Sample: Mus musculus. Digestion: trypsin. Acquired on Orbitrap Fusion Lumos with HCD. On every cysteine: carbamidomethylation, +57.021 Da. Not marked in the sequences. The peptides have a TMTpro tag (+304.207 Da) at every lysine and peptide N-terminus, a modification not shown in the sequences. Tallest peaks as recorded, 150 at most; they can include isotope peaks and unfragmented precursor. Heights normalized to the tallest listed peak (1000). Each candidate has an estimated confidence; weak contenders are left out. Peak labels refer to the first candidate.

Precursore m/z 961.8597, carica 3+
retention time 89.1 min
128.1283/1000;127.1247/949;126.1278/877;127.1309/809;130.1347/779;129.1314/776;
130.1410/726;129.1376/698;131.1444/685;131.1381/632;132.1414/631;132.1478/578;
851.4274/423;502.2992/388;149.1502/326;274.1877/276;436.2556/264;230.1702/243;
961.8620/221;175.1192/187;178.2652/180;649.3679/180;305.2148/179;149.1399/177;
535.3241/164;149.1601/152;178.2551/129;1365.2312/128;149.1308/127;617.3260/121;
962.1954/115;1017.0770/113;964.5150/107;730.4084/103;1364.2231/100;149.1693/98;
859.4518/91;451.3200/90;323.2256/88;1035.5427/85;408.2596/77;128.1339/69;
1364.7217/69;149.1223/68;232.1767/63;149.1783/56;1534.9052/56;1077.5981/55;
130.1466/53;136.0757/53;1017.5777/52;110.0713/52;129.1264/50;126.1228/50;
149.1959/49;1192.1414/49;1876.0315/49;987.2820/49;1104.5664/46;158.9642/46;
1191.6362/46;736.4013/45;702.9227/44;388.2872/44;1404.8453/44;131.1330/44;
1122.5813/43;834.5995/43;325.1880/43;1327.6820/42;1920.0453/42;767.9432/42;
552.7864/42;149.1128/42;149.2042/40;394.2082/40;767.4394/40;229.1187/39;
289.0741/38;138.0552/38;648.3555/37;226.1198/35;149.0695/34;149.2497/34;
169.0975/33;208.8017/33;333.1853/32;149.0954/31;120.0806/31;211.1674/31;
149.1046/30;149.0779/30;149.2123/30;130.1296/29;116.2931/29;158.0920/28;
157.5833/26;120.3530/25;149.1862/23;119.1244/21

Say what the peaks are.
175.1192 y1 +R | 274.1877 y2 +V | 502.2992 y4 +VE | 617.3260 y5 +D | 730.4084 y6 +I | 859.4518 y7 +E | 1404.8453 y9 +LK | 702.9227 y9^2+ | 767.4394 y10^2+ +E | 1017.0770 y15^2+ | 436.2556 b1 +M | 535.3241 b2 +V | 649.3679 b3 +N | 736.4013 b4 +S | 851.4274 b5 +N(deam) | 964.5150 b6 +L | 1035.5427 b7 +A | 1122.5813 b8 +S | 1191.6362 b16^2+ | 158.0920 y1-NH3 | 1104.5664 b8-H2O | 408.2596 a1 | 961.8620 prec^3+ | 229.1187 int(N(deam)L) | 305.2148 intact tag | 126.1228 reporter ion | 126.1278 reporter ion | 127.1247 reporter ion | 127.1309 reporter ion | 128.1283 reporter ion | 128.1339 reporter ion | 129.1264 reporter ion | 129.1314 reporter ion | 129.1376 reporter ion | 130.1296 reporter ion | 130.1347 reporter ion | 130.1410 reporter ion | 130.1466 reporter ion | 131.1330 reporter ion | 131.1381 reporter ion | 131.1444 reporter ion | 132.1414 reporter ion | 132.1478 reporter ion | 767.9432 y10^2+ isotope | 962.1954 prec^3+ isotope | 1017.5777 y15^2+ isotope | 1192.1414 b16^2+ isotope

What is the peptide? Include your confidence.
{"MVNSN(deam)LASVEELKEIDVEVR": "99%"}

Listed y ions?
y1, y2, y4, y5, y6, y7, y9, y10 and y15.